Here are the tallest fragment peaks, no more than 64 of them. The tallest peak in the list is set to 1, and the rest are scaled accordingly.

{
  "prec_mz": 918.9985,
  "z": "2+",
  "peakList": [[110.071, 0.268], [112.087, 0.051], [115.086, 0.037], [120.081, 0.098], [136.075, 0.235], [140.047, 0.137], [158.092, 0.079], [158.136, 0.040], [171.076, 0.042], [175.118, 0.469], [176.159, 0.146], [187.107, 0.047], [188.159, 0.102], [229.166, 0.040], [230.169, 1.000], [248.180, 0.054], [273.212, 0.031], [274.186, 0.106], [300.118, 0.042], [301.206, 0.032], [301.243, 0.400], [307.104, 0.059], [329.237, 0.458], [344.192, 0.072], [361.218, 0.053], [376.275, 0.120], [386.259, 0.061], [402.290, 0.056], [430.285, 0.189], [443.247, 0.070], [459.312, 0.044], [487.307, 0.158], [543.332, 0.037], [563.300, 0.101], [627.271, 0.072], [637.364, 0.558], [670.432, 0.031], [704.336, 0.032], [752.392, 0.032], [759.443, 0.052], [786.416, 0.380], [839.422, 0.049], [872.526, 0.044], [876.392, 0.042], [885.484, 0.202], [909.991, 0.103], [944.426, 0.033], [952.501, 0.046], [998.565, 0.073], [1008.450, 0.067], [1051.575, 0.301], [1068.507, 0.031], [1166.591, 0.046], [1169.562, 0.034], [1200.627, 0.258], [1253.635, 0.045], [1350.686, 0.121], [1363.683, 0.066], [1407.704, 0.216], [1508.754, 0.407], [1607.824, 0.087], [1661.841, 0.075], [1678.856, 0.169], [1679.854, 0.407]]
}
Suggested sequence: [TMT6plex]-VTGPSDVISDYISVR, 0.99
Calculated mass: 1835.9832 Da
Precursor error: -0.4 ppm
Matched intensity: 71%
Bonds covered: 14 of 14
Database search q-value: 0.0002
Source protein: CARD domain-containing protein (NEMVEDRAFT_v1g160179, A7RLM8)
Location: 505-519
Stretches of unproven order: none
Ion assignments:
  112.087 immonium R-NH3
  136.075 immonium Y
  158.092 y1-NH3
  175.118 y1
  187.107 SV internal
  230.169 whole tag
  274.186 y2
  300.118 PSD internal
  301.243 a1
  329.237 b1
  344.192 y3-NH3
  361.218 y3
  402.290 a2
  430.285 b2
  459.312 a3
  487.307 b3
  637.364 y5
  752.392 y6
  786.416 b6
  839.422 y7
  885.484 b7
  909.991 parent-H2O++
  952.501 y8
  998.565 b8
  1051.575 y9
  1166.591 y10
  1200.627 b10
  1253.635 y11
  1350.686 y12
  1363.683 b11
  1407.704 y13
  1508.754 y14

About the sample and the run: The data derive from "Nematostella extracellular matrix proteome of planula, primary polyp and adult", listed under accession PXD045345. Species: Nematostella vectensis. The sample: material: decellularized mesoglea (extracellular matrix). Protease used: trypsin. Instrument | Q Exactive.